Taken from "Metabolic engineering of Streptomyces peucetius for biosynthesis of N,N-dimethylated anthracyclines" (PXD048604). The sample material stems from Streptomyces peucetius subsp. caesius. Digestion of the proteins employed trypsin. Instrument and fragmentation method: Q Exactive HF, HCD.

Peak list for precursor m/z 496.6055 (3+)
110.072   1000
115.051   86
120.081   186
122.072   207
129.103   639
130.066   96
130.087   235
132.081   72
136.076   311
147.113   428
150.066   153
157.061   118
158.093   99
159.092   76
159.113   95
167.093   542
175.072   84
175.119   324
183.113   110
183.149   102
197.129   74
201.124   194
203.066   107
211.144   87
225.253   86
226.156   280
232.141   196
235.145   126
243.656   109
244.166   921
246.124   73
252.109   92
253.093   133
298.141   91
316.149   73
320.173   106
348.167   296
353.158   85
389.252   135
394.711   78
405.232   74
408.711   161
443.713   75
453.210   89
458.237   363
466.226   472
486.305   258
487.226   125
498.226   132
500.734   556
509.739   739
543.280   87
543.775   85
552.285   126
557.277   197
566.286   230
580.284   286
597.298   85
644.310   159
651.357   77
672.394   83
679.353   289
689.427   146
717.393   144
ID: (cam)-HGTLNVHDSLLPK - weak or H(cam)GTLNVHDSLLPK - very weak
The fragments leave the site open.
Observed mass: 1486.795 Da
Peak labels, taking the likeliest candidate: 147.113 y1, 244.166 y2, 672.394 y6, 405.232 y7^2, 252.109 b2, 353.158 b3, 580.284 b5, 679.353 b6, 408.711 b7^2, 466.226 b8^2, 509.739 b9^2, 566.286 b10^2, 129.103 y1-18, 130.087 y1-17, 226.156 y2-18, 500.734 b9-18^2, 557.277 b10-18^2, 167.093 a1, 651.357 a6, 175.072 int(DS-28), 183.113 int(SL-18), 183.149 int(LP-28), 201.124 int(SL), 203.066 int(DS), 211.144 int(LP), 253.093 int(HD), 298.141 int(DSL-18), 316.149 int(DSL), 453.210 int(HDSL), 110.072 Imm-H